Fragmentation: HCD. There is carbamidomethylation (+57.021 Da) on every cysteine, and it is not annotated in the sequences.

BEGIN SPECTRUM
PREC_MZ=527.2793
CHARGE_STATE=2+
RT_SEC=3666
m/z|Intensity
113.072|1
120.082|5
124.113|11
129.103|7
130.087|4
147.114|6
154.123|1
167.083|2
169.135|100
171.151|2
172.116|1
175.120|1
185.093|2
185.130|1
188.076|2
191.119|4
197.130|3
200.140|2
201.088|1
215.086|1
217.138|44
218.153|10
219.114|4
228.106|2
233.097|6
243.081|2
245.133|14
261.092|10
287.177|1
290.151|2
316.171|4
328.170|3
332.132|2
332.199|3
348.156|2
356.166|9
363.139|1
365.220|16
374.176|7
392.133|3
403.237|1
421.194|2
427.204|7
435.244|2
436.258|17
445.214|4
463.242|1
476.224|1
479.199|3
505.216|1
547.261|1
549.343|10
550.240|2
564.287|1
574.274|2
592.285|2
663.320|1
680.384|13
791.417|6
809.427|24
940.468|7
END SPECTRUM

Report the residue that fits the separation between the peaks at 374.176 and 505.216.
The spacing comes out at 131.040. That corresponds to methionine (M), residue mass 131.040.

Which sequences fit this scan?
LMEMIAFAK
Estimated confidence: 99%

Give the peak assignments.
imm(F) at 120.082 | y1-H2O at 129.103 | y1-NH3 at 130.087 | y1 at 147.114 | internal-IA at 185.130 | internal-AF-CO at 191.119 | y2-H2O at 200.140 | a2 at 217.138 | y2 at 218.153 | internal-AF at 219.114 | internal-ME-CO at 233.097 | internal-ME-H2O at 243.081 | b2 at 245.133 | internal-ME at 261.092 | internal-AFA at 290.151 | internal-MIA at 316.171 | internal-IAF at 332.199 | b3-H2O at 356.166 | y3 at 365.220 | b3 at 374.176 | internal-MEM at 392.133 | internal-IAFA at 403.237 | y4 at 436.258 | internal-EMIA at 445.214 | internal-MIAF at 463.242 | b4 at 505.216 | y5 at 549.343 | y6 at 680.384 | y7-H2O at 791.417 | y7 at 809.427 | y8 at 940.468